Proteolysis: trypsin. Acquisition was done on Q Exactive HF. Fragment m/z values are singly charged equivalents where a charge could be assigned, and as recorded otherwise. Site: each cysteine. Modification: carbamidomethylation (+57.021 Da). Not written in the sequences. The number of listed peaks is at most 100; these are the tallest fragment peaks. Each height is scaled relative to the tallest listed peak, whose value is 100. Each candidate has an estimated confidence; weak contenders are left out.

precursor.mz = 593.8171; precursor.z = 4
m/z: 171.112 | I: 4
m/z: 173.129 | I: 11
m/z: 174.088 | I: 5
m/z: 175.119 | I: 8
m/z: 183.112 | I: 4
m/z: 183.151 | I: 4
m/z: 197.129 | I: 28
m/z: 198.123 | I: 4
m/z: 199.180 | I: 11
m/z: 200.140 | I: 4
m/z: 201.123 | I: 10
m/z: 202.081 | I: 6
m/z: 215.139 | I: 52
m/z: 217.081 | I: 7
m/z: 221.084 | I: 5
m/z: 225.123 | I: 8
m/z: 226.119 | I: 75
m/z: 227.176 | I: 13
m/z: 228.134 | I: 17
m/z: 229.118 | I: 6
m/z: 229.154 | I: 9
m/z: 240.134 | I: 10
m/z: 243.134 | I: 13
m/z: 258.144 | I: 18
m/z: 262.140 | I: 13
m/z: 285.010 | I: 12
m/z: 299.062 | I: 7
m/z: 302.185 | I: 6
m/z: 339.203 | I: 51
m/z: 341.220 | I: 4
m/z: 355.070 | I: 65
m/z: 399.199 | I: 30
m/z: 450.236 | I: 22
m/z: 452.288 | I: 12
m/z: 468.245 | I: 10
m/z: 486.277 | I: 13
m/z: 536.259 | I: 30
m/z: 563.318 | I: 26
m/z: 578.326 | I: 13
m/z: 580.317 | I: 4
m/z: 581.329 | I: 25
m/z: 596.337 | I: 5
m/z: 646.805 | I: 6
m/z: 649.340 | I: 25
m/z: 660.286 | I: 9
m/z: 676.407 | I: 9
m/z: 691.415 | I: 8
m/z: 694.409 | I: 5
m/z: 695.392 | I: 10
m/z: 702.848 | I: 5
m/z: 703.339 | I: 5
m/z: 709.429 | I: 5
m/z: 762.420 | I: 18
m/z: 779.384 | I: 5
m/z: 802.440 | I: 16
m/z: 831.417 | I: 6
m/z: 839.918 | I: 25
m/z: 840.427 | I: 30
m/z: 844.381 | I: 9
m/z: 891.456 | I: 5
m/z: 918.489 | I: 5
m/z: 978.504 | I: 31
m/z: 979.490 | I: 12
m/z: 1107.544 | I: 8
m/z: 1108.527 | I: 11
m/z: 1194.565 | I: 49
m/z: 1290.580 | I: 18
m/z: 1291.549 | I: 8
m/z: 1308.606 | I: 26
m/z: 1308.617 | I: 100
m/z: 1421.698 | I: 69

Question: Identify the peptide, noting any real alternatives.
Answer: {"ELPQLIGSIINSESEILHHDK": "very strong, 99%"}

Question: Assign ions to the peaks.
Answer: 262.140 [y_2], 399.199 [y_3], 536.259 [y_4], 649.340 [y_5], 762.420 [y_6], 891.456 [y_7], 978.504 [y_8], 1107.544 [y_9], 1194.565 [y_10], 1308.617 [y_11], 1421.698 [y_12], 839.918 [y_15^2], 243.134 [b_2], 468.245 [b_4], 581.329 [b_5], 694.409 [b_6], 702.848 [y_12-NH3^2], 831.417 [y_15-NH3^2], 225.123 [b_2-H2O], 450.236 [b_4-H2O], 563.318 [b_5-H2O], 676.407 [b_6-H2O], 215.139 [a_2], 171.112 [int IG], 173.129 [int SI-CO], 174.088 [int NS-CO], 183.112 [int SI-H2O], 198.123 [int PQ-CO], 199.180 [int LI-CO], 200.140 [int IN-CO], 201.123 [int SI], 202.081 [int NS], 217.081 [int SE], 226.119 [int PQ], 227.176 [int LI], 228.134 [int IN], 240.134 [int IGS-H2O], 258.144 [int IGS], 339.203 [int LPQ], 341.220 [int IIN], 452.288 [int LPQL], 596.337 [int PQLIGS]

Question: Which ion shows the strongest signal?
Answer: The peak at m/z 1308.617 is assigned to y_11, which represents the last 11 residues (NSESEILHHDK), charge 1+.

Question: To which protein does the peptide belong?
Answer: E3 ubiquitin-protein ligase UBR4 isoform X1 (ubr4, A0AC58IL79), residues 31 to 51.